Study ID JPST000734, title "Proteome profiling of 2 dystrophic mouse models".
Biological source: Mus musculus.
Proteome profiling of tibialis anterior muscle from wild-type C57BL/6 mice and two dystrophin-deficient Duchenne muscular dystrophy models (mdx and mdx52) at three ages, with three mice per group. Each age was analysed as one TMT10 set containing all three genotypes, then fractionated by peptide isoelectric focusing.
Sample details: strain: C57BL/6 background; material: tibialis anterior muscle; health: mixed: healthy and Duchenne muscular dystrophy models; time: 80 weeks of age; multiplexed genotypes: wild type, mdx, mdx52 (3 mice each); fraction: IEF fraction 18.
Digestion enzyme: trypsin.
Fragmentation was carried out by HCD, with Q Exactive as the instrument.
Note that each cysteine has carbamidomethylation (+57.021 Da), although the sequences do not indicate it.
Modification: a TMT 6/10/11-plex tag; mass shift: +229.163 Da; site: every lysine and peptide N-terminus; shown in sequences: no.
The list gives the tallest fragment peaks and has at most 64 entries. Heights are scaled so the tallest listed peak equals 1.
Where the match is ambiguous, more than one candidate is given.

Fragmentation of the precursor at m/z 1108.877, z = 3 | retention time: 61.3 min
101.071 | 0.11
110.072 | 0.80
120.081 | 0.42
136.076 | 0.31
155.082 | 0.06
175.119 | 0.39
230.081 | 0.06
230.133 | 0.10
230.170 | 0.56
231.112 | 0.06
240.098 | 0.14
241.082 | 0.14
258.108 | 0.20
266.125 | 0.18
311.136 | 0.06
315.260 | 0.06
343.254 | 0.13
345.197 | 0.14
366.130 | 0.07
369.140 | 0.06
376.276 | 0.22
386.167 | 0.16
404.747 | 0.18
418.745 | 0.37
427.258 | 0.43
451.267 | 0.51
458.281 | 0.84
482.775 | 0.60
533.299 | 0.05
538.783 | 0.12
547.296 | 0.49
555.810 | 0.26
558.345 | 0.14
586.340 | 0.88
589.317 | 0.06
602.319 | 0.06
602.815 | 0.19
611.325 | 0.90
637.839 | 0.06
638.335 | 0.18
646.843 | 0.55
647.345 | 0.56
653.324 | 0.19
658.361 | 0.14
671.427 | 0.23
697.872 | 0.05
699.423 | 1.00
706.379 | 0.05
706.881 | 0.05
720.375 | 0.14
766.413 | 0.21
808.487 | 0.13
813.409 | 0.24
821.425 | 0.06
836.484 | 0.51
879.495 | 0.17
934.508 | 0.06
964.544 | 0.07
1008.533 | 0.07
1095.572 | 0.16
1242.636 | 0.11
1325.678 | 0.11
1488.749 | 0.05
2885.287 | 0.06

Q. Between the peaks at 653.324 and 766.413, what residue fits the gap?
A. Gap: 113.089 | Match: leucine or isoleucine (L/I) | Residue mass: 113.084

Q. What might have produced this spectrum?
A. IDQLHQEQAFADFYM(+15.99)FSELLSDYIR (0.99)

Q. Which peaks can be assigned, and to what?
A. 175.119 -> y1+; 451.267 -> y3+; 653.324 -> y5+; 766.413 -> y6+; 879.495 -> y7+; 1008.533 -> y8+; 1095.572 -> y9+; 1242.636 -> y10+; 343.254 -> b1+; 458.281 -> b2+; 586.340 -> b3+; 699.423 -> b4+; 836.484 -> b5+; 418.745 -> b5++; 964.544 -> b6+; 482.775 -> b6++; 547.296 -> b7++; 611.325 -> b8++; 646.843 -> b9++; 720.375 -> b10++; 813.409 -> b12++; 1325.678 -> y11-CH4SO+; 538.783 -> b7-NH3++; 602.319 -> b8-H2O++; 602.815 -> b8-NH3++; 637.839 -> b9-H2O++; 638.335 -> b9-NH3++; 315.260 -> a1+; 558.345 -> a3+; 671.427 -> a4+; 808.487 -> a5+; 240.098 -> internal QE-H2O; 258.108 -> internal QE; 266.125 -> internal HQ; 366.130 -> internal SDY; 386.167 -> internal QEQ; 101.071 -> imm Q; 110.072 -> imm H; 120.081 -> imm F; 136.076 -> imm Y; 230.170 -> tag ion; 647.345 -> b9++ isotope

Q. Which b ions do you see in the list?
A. b1, b2, b3, b4, b5, b6, b7, b8, b9, b10 and b12.

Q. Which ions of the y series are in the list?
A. y1, y3, y5, y6, y7, y8, y9 and y10.

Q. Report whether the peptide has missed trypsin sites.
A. The peptide contains none.

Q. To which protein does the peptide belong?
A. Sorting nexin-2 (Snx2, Q9CWK8), residues 374 to 398.